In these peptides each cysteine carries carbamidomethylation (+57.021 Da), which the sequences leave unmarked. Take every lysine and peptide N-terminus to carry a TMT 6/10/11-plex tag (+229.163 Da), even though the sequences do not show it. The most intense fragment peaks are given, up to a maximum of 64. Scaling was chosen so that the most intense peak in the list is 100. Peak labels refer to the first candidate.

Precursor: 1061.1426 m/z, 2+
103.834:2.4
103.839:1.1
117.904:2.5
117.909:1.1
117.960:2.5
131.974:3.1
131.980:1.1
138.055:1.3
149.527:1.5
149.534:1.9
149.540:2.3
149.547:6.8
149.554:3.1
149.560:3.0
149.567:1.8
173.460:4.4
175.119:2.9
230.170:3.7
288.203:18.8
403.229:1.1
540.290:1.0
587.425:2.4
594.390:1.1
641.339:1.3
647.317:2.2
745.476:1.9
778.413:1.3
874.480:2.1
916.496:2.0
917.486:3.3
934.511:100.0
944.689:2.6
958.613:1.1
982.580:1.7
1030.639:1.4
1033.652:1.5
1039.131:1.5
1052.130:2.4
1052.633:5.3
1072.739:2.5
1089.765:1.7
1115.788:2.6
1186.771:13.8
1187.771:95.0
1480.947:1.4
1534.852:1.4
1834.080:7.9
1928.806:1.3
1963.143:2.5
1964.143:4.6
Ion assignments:
mz,ion
175.12,y1
288.20,y2
403.23,y3
540.29,y4
641.34,y5
934.51,y8
1534.85,y11
587.43,b1
944.69,b2
1072.74,b3
1187.77,b4
1480.95,b7
1834.08,b10
916.50,y8-H2O
917.49,y8-NH3
1052.13,parent-H2O++
1052.63,parent-NH3++
647.32,int(PPVTHD)
230.17,tag ion
Proposed peptide: KKQDPPVTHDLR
Assignment confidence: 0.99
Modified residues: only the fixed ones; Molecular formula: C86[13C]12H164N23[15N]3O25; Mass error: +1.5 ppm; Matched intensity: 76%; Bonds covered: 9 of 11; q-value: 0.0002; Source protein: DnaJ homolog subfamily B member 1 (DNAJB1, P25685); Residues: 158-169; Protein's organism: Homo sapiens; Measured neutral mass: 2120.271 Da

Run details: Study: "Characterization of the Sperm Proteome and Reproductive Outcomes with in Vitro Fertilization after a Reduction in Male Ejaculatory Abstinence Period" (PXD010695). The sample analysed here came from Homo sapiens. The sample: material: sperm from semen; clinical group: normal. Proteins were cut into peptides with trypsin. Acquired on Orbitrap Fusion with HCD.